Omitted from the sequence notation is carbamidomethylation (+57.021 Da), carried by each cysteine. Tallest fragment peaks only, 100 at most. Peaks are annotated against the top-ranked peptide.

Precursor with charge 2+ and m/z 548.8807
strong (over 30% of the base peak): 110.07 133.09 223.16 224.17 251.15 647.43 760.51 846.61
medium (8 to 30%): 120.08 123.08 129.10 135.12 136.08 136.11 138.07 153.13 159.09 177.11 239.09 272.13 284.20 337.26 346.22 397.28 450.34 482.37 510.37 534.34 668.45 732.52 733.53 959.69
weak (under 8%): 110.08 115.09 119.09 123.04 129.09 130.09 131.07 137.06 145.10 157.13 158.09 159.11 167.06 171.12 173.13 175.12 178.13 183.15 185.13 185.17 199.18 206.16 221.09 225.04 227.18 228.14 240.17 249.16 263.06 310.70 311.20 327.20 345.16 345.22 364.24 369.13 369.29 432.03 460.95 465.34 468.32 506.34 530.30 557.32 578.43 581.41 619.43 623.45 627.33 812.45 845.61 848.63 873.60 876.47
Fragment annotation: imm(H) (110.07); y1-H2O (135.12); y1-NH3 (136.11); y1 (153.13); int IA-CO (157.13); int IA (185.13); int LL-CO (199.18); y2-H2O (206.16); a2 (223.16); y2 (224.17); int LL (227.18); b2 (251.15); int LLG (284.20); y3 (337.26); b3-H2O (346.22); b3 (364.24); int LLGL (397.28); y4 (450.34); a5 (506.34); b5 (534.34); a6 (619.43); b6 (647.43); a7 (732.52); y7 (733.53); b7 (760.51); y8 (846.61); b8 (873.60); y9 (959.69)
Leading candidate: HLLGLLLIAK(+6.02) [99%]
Formula: C47[13C]6H95N13O11
Matched intensity: 61%
Bonds covered: 8 of 9
Precursor neutral mass: 1095.747 Da
Residues whose order the peaks leave open: G4-L5

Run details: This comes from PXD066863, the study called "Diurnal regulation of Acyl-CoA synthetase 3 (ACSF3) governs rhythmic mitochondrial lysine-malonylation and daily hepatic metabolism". Species: Mus musculus. The protease used was trypsin. Spectra were acquired by HCD fragmentation; the instrument was Orbitrap Exploris 480.